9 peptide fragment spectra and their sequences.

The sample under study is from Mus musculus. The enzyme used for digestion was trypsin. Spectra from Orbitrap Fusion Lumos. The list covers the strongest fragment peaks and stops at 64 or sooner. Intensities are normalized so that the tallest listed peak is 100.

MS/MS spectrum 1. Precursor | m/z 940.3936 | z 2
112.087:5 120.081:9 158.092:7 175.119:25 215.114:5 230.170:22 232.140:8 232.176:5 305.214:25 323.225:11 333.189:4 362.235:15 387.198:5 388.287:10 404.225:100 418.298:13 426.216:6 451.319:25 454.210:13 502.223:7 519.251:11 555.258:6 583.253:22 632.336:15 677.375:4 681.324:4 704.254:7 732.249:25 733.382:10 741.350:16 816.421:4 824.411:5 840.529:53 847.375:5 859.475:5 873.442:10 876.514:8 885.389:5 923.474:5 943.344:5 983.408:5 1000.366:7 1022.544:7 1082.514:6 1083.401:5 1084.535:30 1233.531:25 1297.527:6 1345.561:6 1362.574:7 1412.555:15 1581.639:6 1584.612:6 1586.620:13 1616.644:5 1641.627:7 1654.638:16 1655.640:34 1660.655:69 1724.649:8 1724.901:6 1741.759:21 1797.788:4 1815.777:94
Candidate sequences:
  [+304.2071]-C[+45.9877]EC[+45.9877]PNGM[+15.9949]TLDATGR | 90%
Labelled peaks: 112.087 is immonium R-NH3 | 158.092 is y1-NH3 | 175.119 is y1 | 215.114 is y2-NH3 | 232.140 is y2 | 305.214 is whole tag | 333.189 is y3 | 387.198 is y4-NH3 | 404.225 is y4 | 426.216 is a1 | 454.210 is b1 | 502.223 is y5-NH3 | 519.251 is y5 | 555.258 is a2 | 583.253 is b2 | 632.336 is y6 | 704.254 is a3 | 732.249 is b3 | 733.382 is y7 | 816.421 is y8-CH4SO | 873.442 is y9-CH4SO | 943.344 is b5 | 1000.366 is b6 | 1083.401 is b7-CH4SO | 1084.535 is y11-CH4SO | 1233.531 is y12-CH4SO | 1297.527 is y12 | 1362.574 is y13-CH4SO | 1412.555 is b10-CH4SO

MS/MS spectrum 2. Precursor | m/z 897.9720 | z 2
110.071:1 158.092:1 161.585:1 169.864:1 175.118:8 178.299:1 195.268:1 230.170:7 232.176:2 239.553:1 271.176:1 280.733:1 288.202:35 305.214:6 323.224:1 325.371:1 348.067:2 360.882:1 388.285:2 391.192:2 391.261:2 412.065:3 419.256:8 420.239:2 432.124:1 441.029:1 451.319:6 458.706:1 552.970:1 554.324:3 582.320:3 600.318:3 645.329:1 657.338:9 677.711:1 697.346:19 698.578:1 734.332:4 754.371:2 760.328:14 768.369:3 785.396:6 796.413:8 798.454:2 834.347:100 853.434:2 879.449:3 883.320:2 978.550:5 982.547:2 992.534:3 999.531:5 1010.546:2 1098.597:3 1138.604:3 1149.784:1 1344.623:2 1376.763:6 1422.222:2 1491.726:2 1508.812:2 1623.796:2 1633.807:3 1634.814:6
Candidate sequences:
  [+304.2071]-NYDVTIQGC[+45.9877]K[+304.2071] | 90%
Labelled peaks: 305.214 is whole tag | 391.261 is a1 | 419.256 is b1 | 451.319 is y1 | 554.324 is a2 | 582.320 is b2 | 600.318 is y2 | 657.338 is y3 | 697.346 is b3 | 768.369 is y4-NH3 | 785.396 is y4 | 796.413 is b4 | 879.449 is b5-H2O | 982.547 is a6 | 992.534 is b6-H2O | 999.531 is y6 | 1010.546 is b6 | 1098.597 is y7 | 1138.604 is b7 | 1344.623 is b9

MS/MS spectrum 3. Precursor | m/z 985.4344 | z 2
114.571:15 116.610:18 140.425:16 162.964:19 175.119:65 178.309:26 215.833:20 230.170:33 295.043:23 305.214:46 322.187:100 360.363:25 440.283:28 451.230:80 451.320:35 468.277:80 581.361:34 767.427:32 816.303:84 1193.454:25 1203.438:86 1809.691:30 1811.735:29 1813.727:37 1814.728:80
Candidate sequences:
  [+304.2071]-YLADGGSADTC[+45.9877]DEFR | 90%
Labelled peaks: 175.119 is y1 | 305.214 is whole tag | 322.187 is y2 | 440.283 is a1 | 451.230 is y3 | 468.277 is b1 | 581.361 is b2 | 767.427 is b4 | 816.303 is y6 | 1203.438 is y11

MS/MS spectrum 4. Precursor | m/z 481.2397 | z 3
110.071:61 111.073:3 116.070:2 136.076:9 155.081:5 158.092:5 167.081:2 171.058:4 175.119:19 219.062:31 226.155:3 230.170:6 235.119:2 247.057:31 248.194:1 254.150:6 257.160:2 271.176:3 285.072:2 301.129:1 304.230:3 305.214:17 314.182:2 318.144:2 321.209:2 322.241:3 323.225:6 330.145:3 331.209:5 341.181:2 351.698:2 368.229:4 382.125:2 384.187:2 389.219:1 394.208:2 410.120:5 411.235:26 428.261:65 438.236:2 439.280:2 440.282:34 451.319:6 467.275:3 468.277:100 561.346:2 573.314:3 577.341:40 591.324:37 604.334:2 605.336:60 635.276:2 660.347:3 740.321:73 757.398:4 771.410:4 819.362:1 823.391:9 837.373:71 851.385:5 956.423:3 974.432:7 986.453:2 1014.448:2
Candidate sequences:
  [+304.2071]-YHPC[+45.9877]YPGVR | 90%
Labelled peaks: 110.071 is immonium H | 136.076 is immonium Y | 155.081 is internal PG | 158.092 is y1-NH3 | 175.119 is y1 | 219.062 is internal PC[+45.9877]-CO | 235.119 is internal HP | 247.057 is internal PC[+45.9877] | 254.150 is internal PGV | 257.160 is y2-NH3 | 305.214 is whole tag | 314.182 is y3-NH3 | 318.144 is internal YPG | 331.209 is y3 | 351.698 is b3 2+ | 410.120 is internal PC[+45.9877]Y | 411.235 is y4-NH3 | 428.261 is y4 | 440.282 is a1 | 468.277 is b1 | 577.341 is a2 | 591.324 is y5 | 605.336 is b2 | 740.321 is y6 | 823.391 is a4 | 837.373 is y7 | 851.385 is b4 | 974.432 is y8 | 986.453 is a5 | 1014.448 is b5

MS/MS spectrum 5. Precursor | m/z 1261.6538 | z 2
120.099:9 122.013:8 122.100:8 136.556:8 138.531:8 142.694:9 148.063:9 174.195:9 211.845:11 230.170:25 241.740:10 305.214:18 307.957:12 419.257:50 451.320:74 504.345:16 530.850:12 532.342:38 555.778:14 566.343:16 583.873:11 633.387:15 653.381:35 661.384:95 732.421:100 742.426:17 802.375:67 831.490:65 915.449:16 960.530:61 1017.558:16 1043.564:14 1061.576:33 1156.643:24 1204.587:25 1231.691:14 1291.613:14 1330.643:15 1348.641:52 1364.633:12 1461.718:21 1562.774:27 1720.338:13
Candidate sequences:
  [+304.2071]-NLEAVETLGSTSTIC[+45.9877]SDK[+304.2071] | 90%
Labelled peaks: 305.214 is whole tag | 419.257 is b1 | 451.320 is y1 | 504.345 is a2 | 532.342 is b2 | 566.343 is y2 | 633.387 is a3 | 653.381 is y3 | 661.384 is b3 | 732.421 is b4 | 802.375 is y4 | 831.490 is b5 | 960.530 is b6 | 1043.564 is b7-H2O | 1061.576 is b7 | 1156.643 is b8-H2O | 1204.587 is y8 | 1231.691 is b9 | 1291.613 is y9 | 1348.641 is y10 | 1461.718 is y11 | 1562.774 is y12

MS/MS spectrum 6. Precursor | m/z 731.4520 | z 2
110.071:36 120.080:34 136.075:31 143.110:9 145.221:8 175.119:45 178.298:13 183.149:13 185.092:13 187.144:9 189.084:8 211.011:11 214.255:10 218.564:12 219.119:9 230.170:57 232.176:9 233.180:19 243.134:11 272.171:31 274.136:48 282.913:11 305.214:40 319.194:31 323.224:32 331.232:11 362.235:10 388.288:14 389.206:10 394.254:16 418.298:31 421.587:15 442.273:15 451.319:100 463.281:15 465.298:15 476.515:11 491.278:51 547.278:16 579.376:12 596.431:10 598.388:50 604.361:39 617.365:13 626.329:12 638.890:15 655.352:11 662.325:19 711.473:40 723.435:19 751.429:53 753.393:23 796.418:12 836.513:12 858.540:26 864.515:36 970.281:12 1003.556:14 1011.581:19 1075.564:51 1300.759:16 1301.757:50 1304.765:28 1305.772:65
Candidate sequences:
  [+304.2071]-GEIFLFK[+304.2071] | 99%
Labelled peaks: 120.080 is immonium F | 305.214 is whole tag | 362.235 is b1 | 451.319 is y1 | 463.281 is a2 | 491.278 is b2 | 598.388 is y2 | 604.361 is b3 | 711.473 is y3 | 723.435 is a4 | 751.429 is b4 | 858.540 is y4 | 864.515 is b5 | 1011.581 is b6

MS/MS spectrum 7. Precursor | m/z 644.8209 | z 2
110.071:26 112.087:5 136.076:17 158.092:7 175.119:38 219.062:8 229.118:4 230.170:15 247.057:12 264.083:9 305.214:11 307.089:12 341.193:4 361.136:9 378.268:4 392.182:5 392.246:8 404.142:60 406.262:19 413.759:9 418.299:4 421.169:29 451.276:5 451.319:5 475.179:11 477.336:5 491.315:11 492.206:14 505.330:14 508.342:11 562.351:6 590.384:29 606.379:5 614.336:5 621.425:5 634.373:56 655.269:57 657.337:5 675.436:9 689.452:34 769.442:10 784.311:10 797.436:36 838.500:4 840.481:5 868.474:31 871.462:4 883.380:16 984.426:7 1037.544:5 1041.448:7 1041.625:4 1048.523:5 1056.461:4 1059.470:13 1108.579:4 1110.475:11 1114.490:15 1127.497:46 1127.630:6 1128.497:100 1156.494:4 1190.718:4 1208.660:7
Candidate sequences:
  [+304.2071]-TVEYAPC[+45.9877]R | 90%
Labelled peaks: 112.087 is immonium R-NH3 | 136.076 is immonium Y | 158.092 is y1-NH3 | 175.119 is y1 | 219.062 is internal PC[+45.9877]-CO | 229.118 is internal VE | 247.057 is internal PC[+45.9877] | 305.214 is whole tag | 307.089 is y2-NH3 | 378.268 is a1 | 392.182 is internal VEY | 404.142 is y3-NH3 | 406.262 is b1 | 421.169 is y3 | 475.179 is y4-NH3 | 477.336 is a2 | 492.206 is y4 | 505.330 is b2 | 606.379 is a3 | 634.373 is b3 | 655.269 is y5 | 769.442 is a4 | 784.311 is y6 | 797.436 is b4 | 840.481 is a5 | 868.474 is b5 | 883.380 is y7

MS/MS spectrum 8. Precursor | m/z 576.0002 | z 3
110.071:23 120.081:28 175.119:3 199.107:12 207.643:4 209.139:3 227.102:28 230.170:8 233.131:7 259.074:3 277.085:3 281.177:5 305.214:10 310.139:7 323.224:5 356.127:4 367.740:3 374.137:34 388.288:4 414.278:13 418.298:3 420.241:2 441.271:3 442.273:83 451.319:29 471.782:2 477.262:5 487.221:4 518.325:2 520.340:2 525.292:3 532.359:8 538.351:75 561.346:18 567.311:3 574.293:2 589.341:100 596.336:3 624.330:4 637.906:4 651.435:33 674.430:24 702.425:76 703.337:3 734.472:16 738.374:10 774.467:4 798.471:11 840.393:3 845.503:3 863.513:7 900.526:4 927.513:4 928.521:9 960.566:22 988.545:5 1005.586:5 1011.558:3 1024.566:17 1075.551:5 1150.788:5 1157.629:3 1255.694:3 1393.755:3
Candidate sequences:
  [+304.2071]-HFLPEM[+15.9949]LSK[+304.2071] | 99%
Labelled peaks: 110.071 is immonium H | 120.081 is immonium F | 199.107 is internal PE-CO | 227.102 is internal PE | 259.074 is internal EM[+15.9949]-H2O | 277.085 is internal EM[+15.9949] | 305.214 is whole tag | 356.127 is internal PEM[+15.9949]-H2O | 374.137 is internal PEM[+15.9949] | 414.278 is a1 | 442.273 is b1 | 451.319 is y1 | 487.221 is internal LPEM[+15.9949] | 520.340 is y2-H2O | 538.351 is y2 | 561.346 is a2 | 589.341 is b2 | 651.435 is y3 | 674.430 is a3 | 702.425 is b3 | 734.472 is y4-CH4SO | 798.471 is y4 | 863.513 is y5-CH4SO | 900.526 is a5 | 927.513 is y5 | 928.521 is b5 | 960.566 is y6-CH4SO | 1011.558 is b6-CH4SO | 1024.566 is y6 | 1075.551 is b6

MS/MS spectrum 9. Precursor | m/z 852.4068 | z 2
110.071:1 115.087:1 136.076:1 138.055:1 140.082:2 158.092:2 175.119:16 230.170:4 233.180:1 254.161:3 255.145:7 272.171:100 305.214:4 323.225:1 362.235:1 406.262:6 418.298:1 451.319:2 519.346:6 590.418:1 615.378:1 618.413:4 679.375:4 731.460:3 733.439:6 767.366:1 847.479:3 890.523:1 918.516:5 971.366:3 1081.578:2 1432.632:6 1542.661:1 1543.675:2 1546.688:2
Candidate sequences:
  [+304.2071]-TLVDNAYSC[+45.9877]DPR | 90%
Labelled peaks: 136.076 is immonium Y | 158.092 is y1-NH3 | 175.119 is y1 | 254.161 is y2-H2O | 255.145 is y2-NH3 | 272.171 is y2 | 305.214 is whole tag | 406.262 is b1 | 519.346 is b2 | 590.418 is a3 | 618.413 is b3 | 733.439 is b4 | 847.479 is b5 | 890.523 is a6 | 918.516 is b6 | 971.366 is y8 | 1081.578 is b7 | 1432.632 is b10